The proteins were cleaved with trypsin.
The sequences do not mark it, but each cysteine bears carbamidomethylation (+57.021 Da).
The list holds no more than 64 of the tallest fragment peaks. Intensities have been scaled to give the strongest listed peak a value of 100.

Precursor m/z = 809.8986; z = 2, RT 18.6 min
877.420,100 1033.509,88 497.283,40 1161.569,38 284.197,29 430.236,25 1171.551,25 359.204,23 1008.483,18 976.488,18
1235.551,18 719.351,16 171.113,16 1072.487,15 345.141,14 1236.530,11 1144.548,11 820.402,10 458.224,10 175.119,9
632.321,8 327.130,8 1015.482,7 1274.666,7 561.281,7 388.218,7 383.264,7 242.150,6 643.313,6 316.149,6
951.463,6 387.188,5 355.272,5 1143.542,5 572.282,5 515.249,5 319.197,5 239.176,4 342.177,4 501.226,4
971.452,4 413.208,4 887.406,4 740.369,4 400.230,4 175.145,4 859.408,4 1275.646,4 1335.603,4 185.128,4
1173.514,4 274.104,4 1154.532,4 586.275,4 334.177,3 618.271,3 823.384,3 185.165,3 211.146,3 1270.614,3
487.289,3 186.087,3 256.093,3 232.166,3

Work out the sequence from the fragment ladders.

Converting the precursor at m/z 809.8986 (2+) to neutral mass gives 1617.783 Da.

y ions: C-terminus first, starting mass water plus a proton (19.018):
y1 175.119: +156.101 = R
y3 359.204: +184.085 = a gap, perhaps P + S
y4 430.236: +71.032 = A
y5 561.281: +131.045 = M
y6 632.321: +71.040 = A
y7 719.351: +87.030 = S
y8 820.402: +101.051 = T
y9 877.420: +57.018 = G
y10 976.488: +99.068 = V
y11 1033.509: +57.021 = G
y12 1161.569: +128.060 = Q
y13 1274.666: +113.097 = L/I
MH+ exceeds the last y ion by 344.12, corresponding to a stretch of undetermined residues

The b series goes from the N-terminus, and its starting value is a proton (1.007):
b(n) 345.141: +344.134 = a stretch of undetermined residues
b(n) 458.224: +113.083 = L/I
b(n) 643.313: +185.089 = a gap, perhaps A + N, or G + Q

That gives [344.134]LQGVGTSAMA[184.085]R; these steps do not settle the rest. Mass does not tell L from I, so L stands for either.

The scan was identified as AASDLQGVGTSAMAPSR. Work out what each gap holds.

AASD accounts for the 344.134 gap (calc. 344.133).
PS accounts for the 184.085 gap (calc. 184.085).
The whole peptide comes to 1617.778 Da, against 1617.783 measured.

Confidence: 0.99
Matched peaks:
| m/z | ion |
|---|---|
| 175.119 | y1 |
| 186.087 | int. QG |
| 242.150 | int. LQ |
| 256.093 | int. ASD-H2O |
| 274.104 | int. ASD |
| 316.149 | int. SDL |
| 327.130 | b4-H2O |
| 342.177 | y3-NH3 |
| 345.141 | b4 |
| 359.204 | y3 |
| 387.188 | int. ASDL |
| 430.236 | y4 |
| 458.224 | b5 |
| 561.281 | y5 |
| 572.282 | y12-H2O^2+ |
| 632.321 | y6 |
| 643.313 | b7 |
| 719.351 | y7 |
| 820.402 | y8 |
| 859.408 | y9-H2O |
| 877.420 | y9 |
| 976.488 | y10 |
| 1033.509 | y11 |
| 1144.548 | y12-NH3 |
| 1161.569 | y12 |
| 1171.551 | b13-H2O |
| 1274.666 | y13 |